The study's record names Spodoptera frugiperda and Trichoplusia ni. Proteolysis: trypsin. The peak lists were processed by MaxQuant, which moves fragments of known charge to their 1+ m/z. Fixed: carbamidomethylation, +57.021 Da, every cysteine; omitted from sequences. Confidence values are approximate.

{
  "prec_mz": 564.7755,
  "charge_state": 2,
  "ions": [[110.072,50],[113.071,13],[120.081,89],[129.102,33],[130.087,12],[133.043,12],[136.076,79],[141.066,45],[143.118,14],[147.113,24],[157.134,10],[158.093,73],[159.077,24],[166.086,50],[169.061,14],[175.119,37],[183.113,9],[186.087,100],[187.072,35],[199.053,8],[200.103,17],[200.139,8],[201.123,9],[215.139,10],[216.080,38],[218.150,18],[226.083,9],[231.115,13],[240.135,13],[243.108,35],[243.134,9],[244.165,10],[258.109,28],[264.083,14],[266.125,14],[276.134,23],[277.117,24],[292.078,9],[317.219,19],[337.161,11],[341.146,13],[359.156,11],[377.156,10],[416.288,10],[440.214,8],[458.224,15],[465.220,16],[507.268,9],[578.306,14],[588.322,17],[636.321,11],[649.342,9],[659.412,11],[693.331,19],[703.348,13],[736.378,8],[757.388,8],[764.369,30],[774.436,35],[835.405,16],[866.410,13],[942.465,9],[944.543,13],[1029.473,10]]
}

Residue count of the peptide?
It contains 11 residues.

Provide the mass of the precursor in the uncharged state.
1127.536 Da, calculated as (m/z − 1.00728) × 2.

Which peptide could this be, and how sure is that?
1) ADALQHGAAQF, 99%

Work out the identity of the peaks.
y(1) at 166.086, b(2) at 187.072, b(3) at 258.109, b(7) at 693.331, b(8) at 764.369, b(9) at 835.405, y(2)-H2O at 276.134, y(2)-NH3 at 277.117, b(2)-H2O at 169.061, a(2) at 159.077, a(8) at 736.378, internal-GAA at 200.103, internal-HGA at 266.125, internal-HGAA at 337.161, imm H at 110.072, imm F at 120.081

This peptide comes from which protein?
SFRICE_004565 (LOC118263693, A0A2H1V2N6, Spodoptera frugiperda), residues 52 to 62 (not unique: other genes encoding it, 1).